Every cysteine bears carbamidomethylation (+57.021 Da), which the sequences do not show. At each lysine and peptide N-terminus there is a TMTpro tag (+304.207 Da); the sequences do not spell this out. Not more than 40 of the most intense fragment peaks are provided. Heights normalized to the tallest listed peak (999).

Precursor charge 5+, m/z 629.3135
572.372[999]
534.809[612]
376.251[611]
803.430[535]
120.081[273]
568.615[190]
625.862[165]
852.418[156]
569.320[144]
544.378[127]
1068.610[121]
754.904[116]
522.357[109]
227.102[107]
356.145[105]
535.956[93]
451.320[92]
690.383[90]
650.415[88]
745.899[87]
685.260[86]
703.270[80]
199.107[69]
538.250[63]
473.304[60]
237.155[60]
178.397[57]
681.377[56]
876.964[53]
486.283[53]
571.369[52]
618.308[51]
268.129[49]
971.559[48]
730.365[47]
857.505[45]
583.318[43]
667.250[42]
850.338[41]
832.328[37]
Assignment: APVPSTCSSTFPEELS(ph)PPSHQAK, firm, 99%
Modified residues: phosphorylation on S16
Chemical formula: C122[13C]14H215N30[15N]4O46PS
Calculated mass: 3141.5339 Da
Bond coverage: 11 of 22
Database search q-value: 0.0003
Residues the ladder does not order: P4-T6, C7-F11, P12-L15, P18-H20
Identified fragments:
572.372[999] "b3+"
534.809[612] "y7++"
376.251[611] "b1+"
803.430[535] "y12-H3PO4++"
120.081[273] "imm. F"
568.615[190] "y12+++"
625.862[165] "y9-H3PO4++"
852.418[156] "y12++"
569.320[144] "y8-H3PO4++"
544.378[127] "a3+"
1068.610[121] "y7+"
754.904[116] "y11-H3PO4++"
522.357[109] "y2+"
227.102[107] "PE internal"
356.145[105] "PEE internal"
535.956[93] "unknown"
451.320[92] "y1+"
690.383[90] "y10-H3PO4++"
650.415[88] "y3+"
745.899[87] "unknown"
685.260[86] "unknown"
703.270[80] "unknown"
199.107[69] "PE-CO internal"
538.250[63] "unknown"
473.304[60] "b2+"
237.155[60] "unknown"
178.397[57] "unknown"
681.377[56] "unknown"
876.964[53] "y13-H3PO4++"
486.283[53] "y6++"
571.369[52] "unknown"
618.308[51] "y8++"
268.129[49] "unknown"
971.559[48] "y6+"
730.365[47] "y10-H2O++"
857.505[45] "b6+"
583.318[43] "unknown"
667.250[42] "unknown"
850.338[41] "unknown"
832.328[37] "unknown"

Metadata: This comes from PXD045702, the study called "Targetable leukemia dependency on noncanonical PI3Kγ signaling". Source species: Homo sapiens. Conditions of this sample: extract: phosphopeptide enrichment (Fe-NTA). Proteolysis: trypsin. MS instrument: Orbitrap Fusion Lumos | fragmentation: HCD.